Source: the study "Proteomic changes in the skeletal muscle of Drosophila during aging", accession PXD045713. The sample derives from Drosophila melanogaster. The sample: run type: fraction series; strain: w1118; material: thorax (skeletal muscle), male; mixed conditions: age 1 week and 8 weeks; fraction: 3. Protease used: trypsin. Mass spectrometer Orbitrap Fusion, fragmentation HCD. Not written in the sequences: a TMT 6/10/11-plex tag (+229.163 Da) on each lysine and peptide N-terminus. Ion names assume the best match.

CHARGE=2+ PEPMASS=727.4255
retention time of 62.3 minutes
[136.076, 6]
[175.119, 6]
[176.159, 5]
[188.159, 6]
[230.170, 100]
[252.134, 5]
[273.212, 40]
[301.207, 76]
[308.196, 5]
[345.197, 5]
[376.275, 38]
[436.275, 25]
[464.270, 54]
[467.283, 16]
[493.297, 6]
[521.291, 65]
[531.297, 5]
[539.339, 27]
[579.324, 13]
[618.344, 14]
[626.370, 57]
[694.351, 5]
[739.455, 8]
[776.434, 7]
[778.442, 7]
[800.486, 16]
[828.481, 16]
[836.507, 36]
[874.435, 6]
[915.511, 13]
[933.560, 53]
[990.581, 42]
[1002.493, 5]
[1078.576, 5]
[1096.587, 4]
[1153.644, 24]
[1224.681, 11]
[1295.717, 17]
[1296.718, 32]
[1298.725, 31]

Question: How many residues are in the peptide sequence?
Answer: It has 9 residues.

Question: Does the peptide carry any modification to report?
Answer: No, none.

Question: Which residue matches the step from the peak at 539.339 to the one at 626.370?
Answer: Measured gap 87.031 versus residue mass 87.032: a match to serine (S).

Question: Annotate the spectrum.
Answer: 376.275 y1 | 539.339 y2 | 626.370 y3 | 739.455 y4 | 836.507 y5 | 933.560 y6 | 467.283 y6++ | 990.581 y7 | 1153.644 y8 | 301.207 b1 | 464.270 b2 | 521.291 b3 | 618.344 b4 | 828.481 b6 | 915.511 b7 | 1078.576 b8 | 273.212 a1 | 436.275 a2 | 493.297 a3 | 800.486 a6 | 252.134 internal-GPP | 308.196 internal-PPI | 136.076 Imm-Y | 230.170 tag ion

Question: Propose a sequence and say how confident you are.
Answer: AYGPPISYK
Estimated confidence: 0.99
Alternative assignments: -
Probable second peptide in the scan: DSVLDDAGLYR, charge 2, m/z 726.88; its peaks: 175.119 y1 | 531.297 b3 | 579.324 y5 | 694.351 y6 | 874.435 b6 | 1002.493 b8